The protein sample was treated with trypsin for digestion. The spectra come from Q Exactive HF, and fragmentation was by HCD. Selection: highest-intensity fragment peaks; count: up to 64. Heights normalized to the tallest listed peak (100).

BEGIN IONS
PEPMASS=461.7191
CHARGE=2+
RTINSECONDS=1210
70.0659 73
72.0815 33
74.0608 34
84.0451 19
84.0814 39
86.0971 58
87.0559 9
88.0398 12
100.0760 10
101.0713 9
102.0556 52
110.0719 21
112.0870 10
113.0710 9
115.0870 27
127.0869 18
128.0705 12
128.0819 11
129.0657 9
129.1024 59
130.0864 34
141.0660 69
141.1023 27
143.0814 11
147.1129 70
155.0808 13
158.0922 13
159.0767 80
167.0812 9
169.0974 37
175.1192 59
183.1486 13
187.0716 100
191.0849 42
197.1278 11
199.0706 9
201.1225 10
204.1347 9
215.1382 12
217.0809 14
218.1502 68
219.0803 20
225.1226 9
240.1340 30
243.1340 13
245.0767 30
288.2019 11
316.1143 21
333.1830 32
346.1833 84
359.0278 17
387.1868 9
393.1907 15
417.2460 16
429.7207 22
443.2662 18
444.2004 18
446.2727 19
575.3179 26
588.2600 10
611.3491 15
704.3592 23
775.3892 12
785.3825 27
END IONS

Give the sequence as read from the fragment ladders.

From precursor m/z 461.7191 and charge 2+, the neutral mass comes to 921.424 Da.

We read the y series from the C-terminus, starting from water plus a proton (19.018):
y1 175.1192: +156.1014 = R
y 446.2727: +271.1535 = a gap, left open
y 575.3179: +129.0452 = E
y 704.3592: +129.0413 = E
y 775.3892: +71.0300 = A
Taking the last y ion from MH+ leaves 147.04 = M(+15.99)

The steps fix M[+15.9949]AEE[gap 271.1535]R, where a mass stands for residues that they leave open.

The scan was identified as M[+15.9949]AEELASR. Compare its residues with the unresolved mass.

LAS accounts for the 271.1535 gap (calc. 271.153).
Total: 921.423 Da calculated, 921.424 Da from the precursor.

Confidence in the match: almost certain, 99%
Assignments: 84.0451 immonium E-H2O; 86.0971 immonium L/I; 102.0556 immonium E; 112.0870 immonium R-NH3; 155.0808 b2-CH4SO; 158.0922 y1-NH3; 175.1192 y1; 191.0849 a2; 219.0803 b2; 429.7207 prec-CH4SO 2+; 446.2727 y4; 575.3179 y5; 704.3592 y6; 775.3892 y7